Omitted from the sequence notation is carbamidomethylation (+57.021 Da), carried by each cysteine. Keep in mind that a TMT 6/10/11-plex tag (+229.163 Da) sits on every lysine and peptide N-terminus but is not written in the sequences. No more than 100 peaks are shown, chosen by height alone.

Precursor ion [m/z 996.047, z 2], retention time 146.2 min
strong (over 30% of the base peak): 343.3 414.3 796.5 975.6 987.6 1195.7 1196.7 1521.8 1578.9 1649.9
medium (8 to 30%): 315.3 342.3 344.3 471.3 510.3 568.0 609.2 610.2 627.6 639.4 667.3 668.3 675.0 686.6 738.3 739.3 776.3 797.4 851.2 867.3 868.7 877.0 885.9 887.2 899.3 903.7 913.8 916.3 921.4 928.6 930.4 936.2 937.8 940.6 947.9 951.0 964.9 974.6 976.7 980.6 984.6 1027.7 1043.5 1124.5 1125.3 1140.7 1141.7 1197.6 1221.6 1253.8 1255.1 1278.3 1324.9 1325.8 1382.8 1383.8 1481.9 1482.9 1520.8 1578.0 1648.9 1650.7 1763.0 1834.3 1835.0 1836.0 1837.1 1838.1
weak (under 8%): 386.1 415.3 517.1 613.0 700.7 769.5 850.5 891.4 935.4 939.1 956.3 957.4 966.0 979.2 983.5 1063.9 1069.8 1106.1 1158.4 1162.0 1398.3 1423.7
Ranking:
- IAGPVEACLIEVTFSR [0.99]
Chemical formula: C86[13C]4H148N21[15N]O26S; Protein: RhoGEF domain (PAPYR_6273, A0ABQ8UHZ3); Taxon: Paratrimastix pyriformis; Measured neutral mass: 1990.079 Da; Order not fixed by the main ion series: T13-R16
Fragment matches: {"796.5": "b6", "1195.7": "y10", "414.3": "b2", "343.3": "b1", "1253.8": "b10", "1648.9": "y15", "609.2": "y5", "1578.0": "y14", "471.3": "b3", "797.4": "b6 M+1", "1027.7": "b8", "639.4": "a5", "1520.8": "y13", "1324.9": "y11", "1382.8": "b11", "667.3": "b5", "510.3": "y4", "738.3": "y6", "315.3": "a1", "1124.5": "y9", "610.2": "y5 M+1", "1481.9": "b12", "1140.7": "b9", "415.3": "b2 M+1", "850.5": "b7-NH3", "1423.7": "y12"}

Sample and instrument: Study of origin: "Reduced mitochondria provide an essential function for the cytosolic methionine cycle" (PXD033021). Sample organism: Paratrimastix pyriformis. The sample: material: cells; tmt channels: differential centrifugation subcellular fractions (LOPIT). The peptides come from proteins digested with trypsin. The instrument in this experiment was Orbitrap Fusion; ions were fragmented by CID. Fragments were measured at unit resolution, so match them within 0.5 m/z.